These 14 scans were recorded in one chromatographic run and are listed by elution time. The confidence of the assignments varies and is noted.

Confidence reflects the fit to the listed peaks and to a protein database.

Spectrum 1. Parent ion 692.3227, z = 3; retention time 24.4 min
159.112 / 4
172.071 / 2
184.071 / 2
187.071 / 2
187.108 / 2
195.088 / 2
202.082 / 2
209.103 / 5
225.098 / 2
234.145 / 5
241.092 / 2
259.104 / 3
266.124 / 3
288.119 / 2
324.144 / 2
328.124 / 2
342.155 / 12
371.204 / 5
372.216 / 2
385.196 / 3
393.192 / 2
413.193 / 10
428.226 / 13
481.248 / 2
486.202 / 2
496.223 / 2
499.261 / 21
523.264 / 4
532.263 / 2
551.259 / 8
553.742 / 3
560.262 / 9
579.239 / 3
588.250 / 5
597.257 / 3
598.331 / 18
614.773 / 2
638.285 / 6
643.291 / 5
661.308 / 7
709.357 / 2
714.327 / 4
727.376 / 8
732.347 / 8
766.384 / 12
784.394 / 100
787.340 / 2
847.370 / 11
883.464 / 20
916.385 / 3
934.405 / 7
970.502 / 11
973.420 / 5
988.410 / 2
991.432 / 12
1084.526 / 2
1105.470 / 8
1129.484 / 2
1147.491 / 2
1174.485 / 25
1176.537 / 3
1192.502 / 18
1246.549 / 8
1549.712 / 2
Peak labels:
371.204,y3 +SHK
499.261,y4 +Q
934.405,y7 +QFC(cam)
481.248,y4-H2O
1174.485,y9-NH3
Proposed peptide: TRM(ox)TLHQEQQFC(cam)QSHK (30%)

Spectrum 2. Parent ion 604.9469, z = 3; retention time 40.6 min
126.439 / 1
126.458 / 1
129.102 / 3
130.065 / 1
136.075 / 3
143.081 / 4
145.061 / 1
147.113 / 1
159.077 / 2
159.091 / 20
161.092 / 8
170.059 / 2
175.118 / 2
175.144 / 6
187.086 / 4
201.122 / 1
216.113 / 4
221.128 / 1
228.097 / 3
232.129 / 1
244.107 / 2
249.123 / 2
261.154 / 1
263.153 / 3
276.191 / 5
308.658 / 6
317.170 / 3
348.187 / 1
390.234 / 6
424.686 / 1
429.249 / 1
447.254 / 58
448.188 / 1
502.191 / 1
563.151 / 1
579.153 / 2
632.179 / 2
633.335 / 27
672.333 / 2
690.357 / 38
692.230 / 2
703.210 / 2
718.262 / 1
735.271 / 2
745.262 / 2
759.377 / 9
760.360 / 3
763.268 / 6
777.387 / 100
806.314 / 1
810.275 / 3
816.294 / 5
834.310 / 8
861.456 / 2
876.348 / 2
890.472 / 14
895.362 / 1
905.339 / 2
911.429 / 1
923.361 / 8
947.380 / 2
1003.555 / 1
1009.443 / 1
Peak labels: nothing assigned
Proposed peptide: not identified

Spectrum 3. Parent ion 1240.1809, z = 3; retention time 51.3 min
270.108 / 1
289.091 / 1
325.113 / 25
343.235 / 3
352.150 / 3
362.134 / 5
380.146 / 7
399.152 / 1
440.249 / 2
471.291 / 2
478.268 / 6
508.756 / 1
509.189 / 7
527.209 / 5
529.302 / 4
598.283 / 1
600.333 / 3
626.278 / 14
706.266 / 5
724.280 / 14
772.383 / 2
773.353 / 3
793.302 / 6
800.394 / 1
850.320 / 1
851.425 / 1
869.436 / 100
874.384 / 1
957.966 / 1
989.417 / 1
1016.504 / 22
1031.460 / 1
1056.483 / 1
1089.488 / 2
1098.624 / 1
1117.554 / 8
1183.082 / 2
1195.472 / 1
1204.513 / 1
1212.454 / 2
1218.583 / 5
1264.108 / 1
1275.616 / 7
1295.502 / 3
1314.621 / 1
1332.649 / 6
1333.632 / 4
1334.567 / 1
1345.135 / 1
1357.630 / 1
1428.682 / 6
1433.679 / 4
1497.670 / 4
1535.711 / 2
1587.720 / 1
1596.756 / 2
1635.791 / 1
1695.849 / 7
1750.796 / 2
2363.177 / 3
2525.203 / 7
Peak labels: nothing assigned
Proposed peptide: no peptide assigned

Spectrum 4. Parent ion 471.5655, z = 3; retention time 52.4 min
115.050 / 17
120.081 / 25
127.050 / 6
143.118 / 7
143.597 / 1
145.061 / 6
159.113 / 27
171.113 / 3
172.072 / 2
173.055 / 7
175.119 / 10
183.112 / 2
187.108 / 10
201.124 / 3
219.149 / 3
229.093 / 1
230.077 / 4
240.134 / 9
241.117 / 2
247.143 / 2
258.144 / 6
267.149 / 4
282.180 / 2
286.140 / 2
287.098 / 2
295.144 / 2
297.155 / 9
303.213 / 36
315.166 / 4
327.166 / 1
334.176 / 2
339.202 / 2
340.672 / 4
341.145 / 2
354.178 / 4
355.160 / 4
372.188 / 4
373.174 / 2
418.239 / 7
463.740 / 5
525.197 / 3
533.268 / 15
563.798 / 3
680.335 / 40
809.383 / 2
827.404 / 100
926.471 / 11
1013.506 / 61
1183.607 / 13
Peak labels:
175.119,y1 +R
303.213,y2 +K
418.239,y3 +D
533.268,y4 +D
143.597,y2-NH3^2+
Proposed peptide: M(ox)KEVVNYDDKR (35%)

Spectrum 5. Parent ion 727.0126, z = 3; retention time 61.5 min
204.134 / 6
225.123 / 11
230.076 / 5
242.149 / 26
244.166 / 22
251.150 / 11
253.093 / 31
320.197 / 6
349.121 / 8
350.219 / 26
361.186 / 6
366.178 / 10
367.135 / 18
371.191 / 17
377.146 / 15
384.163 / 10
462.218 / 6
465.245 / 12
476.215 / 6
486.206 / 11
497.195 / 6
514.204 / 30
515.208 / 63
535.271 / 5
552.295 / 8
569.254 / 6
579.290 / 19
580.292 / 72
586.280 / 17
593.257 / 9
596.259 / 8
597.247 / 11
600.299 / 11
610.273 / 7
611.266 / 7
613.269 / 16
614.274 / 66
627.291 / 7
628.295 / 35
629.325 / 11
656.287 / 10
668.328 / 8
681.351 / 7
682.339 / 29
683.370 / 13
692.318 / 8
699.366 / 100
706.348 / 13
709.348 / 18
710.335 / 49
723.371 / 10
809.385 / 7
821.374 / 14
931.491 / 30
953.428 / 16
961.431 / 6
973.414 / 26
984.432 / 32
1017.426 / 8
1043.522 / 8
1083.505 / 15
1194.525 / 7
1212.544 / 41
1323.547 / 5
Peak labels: nothing assigned
Proposed peptide: not identified

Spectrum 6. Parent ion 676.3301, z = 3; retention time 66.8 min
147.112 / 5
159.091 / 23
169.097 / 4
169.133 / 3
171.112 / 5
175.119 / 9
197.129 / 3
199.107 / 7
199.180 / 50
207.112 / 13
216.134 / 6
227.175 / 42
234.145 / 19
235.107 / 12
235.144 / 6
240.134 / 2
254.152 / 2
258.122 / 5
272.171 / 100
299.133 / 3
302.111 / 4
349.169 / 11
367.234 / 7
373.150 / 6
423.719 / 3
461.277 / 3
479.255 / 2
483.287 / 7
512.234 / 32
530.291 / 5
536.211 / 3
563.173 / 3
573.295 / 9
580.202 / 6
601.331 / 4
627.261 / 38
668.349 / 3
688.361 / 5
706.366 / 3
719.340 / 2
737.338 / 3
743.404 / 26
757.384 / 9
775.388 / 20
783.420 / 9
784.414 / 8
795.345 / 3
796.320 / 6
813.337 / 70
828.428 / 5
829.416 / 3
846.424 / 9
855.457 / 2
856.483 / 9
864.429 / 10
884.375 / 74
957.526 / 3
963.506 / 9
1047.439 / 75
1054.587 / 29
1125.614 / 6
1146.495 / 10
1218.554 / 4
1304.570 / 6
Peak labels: nothing assigned
Proposed peptide: unknown

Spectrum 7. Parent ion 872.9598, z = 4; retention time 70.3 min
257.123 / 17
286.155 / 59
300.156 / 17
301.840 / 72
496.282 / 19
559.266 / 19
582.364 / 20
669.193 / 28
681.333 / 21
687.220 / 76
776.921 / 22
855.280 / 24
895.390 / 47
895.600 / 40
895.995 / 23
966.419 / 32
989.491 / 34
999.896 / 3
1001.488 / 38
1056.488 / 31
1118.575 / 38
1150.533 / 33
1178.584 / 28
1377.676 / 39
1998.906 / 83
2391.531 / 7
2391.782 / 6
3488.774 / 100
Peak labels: nothing assigned
Proposed peptide: none found

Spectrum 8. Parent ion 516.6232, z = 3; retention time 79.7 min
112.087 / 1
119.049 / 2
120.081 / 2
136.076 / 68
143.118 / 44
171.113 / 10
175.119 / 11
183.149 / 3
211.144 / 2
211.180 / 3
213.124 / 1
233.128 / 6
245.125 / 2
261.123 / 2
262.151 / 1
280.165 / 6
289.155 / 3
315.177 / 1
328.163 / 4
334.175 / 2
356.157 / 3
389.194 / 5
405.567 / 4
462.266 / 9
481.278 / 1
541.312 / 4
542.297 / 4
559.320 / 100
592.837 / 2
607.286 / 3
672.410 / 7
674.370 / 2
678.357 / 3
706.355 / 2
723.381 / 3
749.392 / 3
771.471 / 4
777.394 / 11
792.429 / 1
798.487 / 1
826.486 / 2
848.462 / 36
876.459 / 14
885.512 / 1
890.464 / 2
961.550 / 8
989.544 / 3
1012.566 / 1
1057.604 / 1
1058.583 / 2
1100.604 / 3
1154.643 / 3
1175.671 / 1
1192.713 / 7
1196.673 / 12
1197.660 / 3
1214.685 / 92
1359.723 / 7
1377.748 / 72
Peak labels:
175.119,y1 +R
262.151,y2 +S
672.410,y6
289.155,b5^2+
678.357,b6 +T
876.459,b8 +TP
245.125,y2-NH3
848.462,a8
112.087,imm R-NH3
Proposed peptide: HLQPTTTPPSLLSR (40%)

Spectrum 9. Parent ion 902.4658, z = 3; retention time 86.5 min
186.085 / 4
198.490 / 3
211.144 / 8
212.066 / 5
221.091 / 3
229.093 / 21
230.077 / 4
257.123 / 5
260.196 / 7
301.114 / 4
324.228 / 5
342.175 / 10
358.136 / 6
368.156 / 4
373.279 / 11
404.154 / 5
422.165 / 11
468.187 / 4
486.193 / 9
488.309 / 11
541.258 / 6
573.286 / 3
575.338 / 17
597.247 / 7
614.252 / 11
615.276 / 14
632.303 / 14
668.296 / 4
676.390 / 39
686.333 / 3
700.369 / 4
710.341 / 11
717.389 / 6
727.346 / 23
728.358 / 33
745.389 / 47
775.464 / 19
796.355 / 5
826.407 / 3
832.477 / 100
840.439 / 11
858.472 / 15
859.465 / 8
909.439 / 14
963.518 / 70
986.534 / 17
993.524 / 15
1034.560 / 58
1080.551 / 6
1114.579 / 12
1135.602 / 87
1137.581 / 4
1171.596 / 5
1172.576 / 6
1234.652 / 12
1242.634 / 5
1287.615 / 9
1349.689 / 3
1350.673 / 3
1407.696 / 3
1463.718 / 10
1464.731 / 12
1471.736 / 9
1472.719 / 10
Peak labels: nothing assigned
Proposed peptide: unidentified

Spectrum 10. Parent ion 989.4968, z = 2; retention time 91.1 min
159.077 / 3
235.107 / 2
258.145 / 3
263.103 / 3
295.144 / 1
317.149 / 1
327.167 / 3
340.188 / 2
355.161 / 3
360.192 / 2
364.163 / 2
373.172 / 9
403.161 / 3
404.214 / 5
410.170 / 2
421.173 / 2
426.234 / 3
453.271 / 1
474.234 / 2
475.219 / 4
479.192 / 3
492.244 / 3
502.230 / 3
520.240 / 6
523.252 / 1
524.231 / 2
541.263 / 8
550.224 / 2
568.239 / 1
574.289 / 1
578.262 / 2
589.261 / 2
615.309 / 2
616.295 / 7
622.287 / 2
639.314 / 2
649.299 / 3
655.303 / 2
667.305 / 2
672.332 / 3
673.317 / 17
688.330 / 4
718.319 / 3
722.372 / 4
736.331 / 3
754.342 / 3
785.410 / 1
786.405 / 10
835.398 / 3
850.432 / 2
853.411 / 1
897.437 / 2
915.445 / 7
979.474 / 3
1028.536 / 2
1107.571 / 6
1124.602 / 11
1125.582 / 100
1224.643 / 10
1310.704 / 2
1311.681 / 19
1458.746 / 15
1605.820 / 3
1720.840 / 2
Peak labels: nothing assigned
Proposed peptide: none found
Several fragments fit a peptide of similar m/z: TGVDFFSVPIELGPNGAEK (2+, m/z 989.00): b2 159.077, b3 258.145, b4 373.172, y4 404.214, b5 520.240, y6 615.309, b6 667.305, y7 672.332, b7 754.342, y8 785.410, b8 853.411, y13 1310.704

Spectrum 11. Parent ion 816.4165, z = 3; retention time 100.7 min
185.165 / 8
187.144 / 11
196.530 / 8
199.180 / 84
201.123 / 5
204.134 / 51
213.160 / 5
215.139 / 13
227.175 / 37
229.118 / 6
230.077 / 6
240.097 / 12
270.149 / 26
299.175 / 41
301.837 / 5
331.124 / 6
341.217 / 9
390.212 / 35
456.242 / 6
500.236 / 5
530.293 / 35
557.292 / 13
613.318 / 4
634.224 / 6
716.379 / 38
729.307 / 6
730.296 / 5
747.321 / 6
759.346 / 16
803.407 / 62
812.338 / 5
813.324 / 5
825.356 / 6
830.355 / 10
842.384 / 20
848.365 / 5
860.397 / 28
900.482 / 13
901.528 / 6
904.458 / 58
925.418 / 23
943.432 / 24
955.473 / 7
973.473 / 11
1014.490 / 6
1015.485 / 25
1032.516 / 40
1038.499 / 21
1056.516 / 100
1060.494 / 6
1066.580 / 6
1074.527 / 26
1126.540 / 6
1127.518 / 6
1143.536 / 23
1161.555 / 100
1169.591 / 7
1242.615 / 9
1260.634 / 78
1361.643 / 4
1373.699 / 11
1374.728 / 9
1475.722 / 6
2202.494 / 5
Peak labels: nothing assigned
Proposed peptide: not identified

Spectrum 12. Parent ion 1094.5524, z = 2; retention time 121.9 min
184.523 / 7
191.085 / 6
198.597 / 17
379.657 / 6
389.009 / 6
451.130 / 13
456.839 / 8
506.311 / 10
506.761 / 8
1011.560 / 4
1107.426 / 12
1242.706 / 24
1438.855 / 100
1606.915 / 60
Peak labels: nothing assigned
Proposed peptide: unassigned

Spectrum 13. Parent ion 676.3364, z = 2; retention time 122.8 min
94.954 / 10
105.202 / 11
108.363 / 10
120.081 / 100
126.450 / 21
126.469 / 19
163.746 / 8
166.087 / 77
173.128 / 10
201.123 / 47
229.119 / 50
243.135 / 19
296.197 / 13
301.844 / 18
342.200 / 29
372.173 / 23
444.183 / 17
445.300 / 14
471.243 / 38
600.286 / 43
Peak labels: nothing assigned
Proposed peptide: unidentified

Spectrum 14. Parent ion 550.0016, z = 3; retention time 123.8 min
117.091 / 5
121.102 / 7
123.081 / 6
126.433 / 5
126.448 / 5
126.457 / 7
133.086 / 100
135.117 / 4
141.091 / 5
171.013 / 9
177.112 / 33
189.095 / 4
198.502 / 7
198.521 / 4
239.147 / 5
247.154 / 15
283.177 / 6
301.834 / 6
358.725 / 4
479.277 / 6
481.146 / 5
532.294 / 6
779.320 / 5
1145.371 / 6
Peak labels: nothing assigned
Proposed peptide: no reliable match

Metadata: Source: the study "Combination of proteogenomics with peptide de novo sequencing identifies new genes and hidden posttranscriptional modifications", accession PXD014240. Species sampled: Sordaria macrospora. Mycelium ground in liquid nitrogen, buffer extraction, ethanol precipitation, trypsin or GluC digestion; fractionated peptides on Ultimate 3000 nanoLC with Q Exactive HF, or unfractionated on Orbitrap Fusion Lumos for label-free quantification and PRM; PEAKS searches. Sample details: strain: R19027 (wild type); genotype: wild type; genome: PRJNA391581; material: mycelium; time: 7 days; medium: BMM liquid medium; method: trypsin digestion, pH 8. The digest was prepared with trypsin.